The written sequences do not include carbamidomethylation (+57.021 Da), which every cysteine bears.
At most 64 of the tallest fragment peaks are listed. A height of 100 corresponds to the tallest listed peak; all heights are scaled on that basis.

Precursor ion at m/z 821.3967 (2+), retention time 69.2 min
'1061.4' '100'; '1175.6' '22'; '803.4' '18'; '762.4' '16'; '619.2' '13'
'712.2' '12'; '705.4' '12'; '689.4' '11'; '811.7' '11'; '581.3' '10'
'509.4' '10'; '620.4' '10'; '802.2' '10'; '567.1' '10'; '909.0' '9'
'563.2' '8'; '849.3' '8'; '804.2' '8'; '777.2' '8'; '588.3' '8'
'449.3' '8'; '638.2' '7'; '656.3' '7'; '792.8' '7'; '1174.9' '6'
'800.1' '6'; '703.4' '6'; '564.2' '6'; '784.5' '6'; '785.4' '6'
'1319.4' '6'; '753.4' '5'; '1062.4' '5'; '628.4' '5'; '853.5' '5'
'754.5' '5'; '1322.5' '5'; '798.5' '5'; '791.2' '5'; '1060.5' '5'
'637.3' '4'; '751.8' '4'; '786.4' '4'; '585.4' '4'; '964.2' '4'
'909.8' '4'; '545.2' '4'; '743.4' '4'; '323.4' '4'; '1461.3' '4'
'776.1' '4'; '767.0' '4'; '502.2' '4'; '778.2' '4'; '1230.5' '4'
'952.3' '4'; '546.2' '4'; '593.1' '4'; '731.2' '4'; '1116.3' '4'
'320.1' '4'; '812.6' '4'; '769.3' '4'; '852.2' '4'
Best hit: SMTFNPDSGPVWAAR(+6.02)
Est. probability: 0.99
PTMs: a heavy SILAC label on R15; Theoretical neutral mass: 1640.7713 Da; Share of listed intensity explained: 46%; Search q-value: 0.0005
What each peak is:
'1061.4' '100' [y10]; '1175.6' '22' [y11]; '803.4' '18' [?]; '762.4' '16' [y7]; '619.2' '13' [?]
'712.2' '12' [y13++]; '705.4' '12' [y6]; '689.4' '11' [?]; '811.7' '11' [?]; '581.3' '10' [b5]
'509.4' '10' [y4]; '620.4' '10' [?]; '802.2' '10' [?]; '567.1' '10' [?]; '909.0' '9' [?]
'563.2' '8' [b5-H2O]; '849.3' '8' [y8]; '804.2' '8' [?]; '777.2' '8' [?]; '588.3' '8' [y11++]
'449.3' '8' [b4-H2O]; '638.2' '7' [?]; '656.3' '7' [?]; '792.8' '7' [?]; '1174.9' '6' [?]
'800.1' '6' [?]; '703.4' '6' [?]; '564.2' '6' [?]; '784.5' '6' [?]; '785.4' '6' [?]
'1319.4' '6' [b12]; '753.4' '5' [?]; '1062.4' '5' [y10 iso1]; '628.4' '5' [?]; '853.5' '5' [?]
'754.5' '5' [?]; '1322.5' '5' [y12]; '798.5' '5' [?]; '791.2' '5' [?]; '1060.5' '5' [?]
'637.3' '4' [?]; '751.8' '4' [?]; '786.4' '4' [?]; '585.4' '4' [?]; '964.2' '4' [?]
'909.8' '4' [?]; '545.2' '4' [?]; '743.4' '4' [?]; '323.4' '4' [y3]; '1461.3' '4' [?]
'776.1' '4' [?]; '767.0' '4' [?]; '502.2' '4' [?]; '778.2' '4' [?]; '1230.5' '4' [?]
'952.3' '4' [?]; '546.2' '4' [?]; '593.1' '4' [?]; '731.2' '4' [?]; '1116.3' '4' [?]
'320.1' '4' [b3]; '812.6' '4' [?]; '769.3' '4' [?]; '852.2' '4' [?]

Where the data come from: Species: Mus musculus. The sample: strain: TtT/GF; material: cultured cells; silac mix: vehicle (light) and SB431542 TGFβ receptor I inhibitor (heavy); fraction: fraction 8. Protein cleavage by trypsin. The spectra were recorded on LTQ Orbitrap. Fragments were measured at unit resolution, so match them within 0.5 m/z.